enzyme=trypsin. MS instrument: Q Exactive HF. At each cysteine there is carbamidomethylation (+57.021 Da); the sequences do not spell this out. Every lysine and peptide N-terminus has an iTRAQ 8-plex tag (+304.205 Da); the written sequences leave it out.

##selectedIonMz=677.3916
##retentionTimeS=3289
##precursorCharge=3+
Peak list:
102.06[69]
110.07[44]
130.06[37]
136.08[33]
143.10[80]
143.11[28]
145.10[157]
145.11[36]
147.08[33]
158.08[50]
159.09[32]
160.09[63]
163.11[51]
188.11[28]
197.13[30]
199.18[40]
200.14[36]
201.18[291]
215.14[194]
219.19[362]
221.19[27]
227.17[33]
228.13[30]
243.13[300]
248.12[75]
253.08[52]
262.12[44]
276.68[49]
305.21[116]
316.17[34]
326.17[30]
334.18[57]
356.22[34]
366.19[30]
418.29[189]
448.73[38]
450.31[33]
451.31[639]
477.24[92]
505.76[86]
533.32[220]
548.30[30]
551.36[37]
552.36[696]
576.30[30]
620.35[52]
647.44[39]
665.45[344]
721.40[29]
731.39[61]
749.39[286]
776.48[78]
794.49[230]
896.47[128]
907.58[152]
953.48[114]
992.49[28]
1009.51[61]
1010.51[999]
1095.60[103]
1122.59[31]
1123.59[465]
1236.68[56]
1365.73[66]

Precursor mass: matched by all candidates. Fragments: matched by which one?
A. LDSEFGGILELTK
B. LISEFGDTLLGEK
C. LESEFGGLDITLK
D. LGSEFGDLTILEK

(A)
The matched b and y ions number 16 for A, 2 for B, 4 for C and 5 for D.

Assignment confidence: 99%
Assigned peaks:
* 102.06 = immonium E
* 197.13 = int. LT-H2O
* 199.18 = int. IL-CO
* 215.14 = int. LT
* 227.17 = int. IL
* 228.13 = int. GGI
* 243.13 = int. LE
* 262.12 = int. FGG
* 276.68 = y2²⁺
* 305.21 = cleaved tag
* 356.22 = int. ILE
* 418.29 = b1
* 451.31 = y1
* 533.32 = b2
* 552.36 = y2
* 620.35 = b3
* 647.44 = y3-H2O
* 665.45 = y3
* 721.40 = a4
* 731.39 = b4-H2O
* 749.39 = b4
* 776.48 = y4-H2O
* 794.49 = y4
* 896.47 = b5
* 907.58 = y5
* 953.48 = b6
* 992.49 = b7-H2O
* 1010.51 = b7
* 1095.60 = a8
* 1123.59 = b8
* 1236.68 = b9
* 1365.73 = b10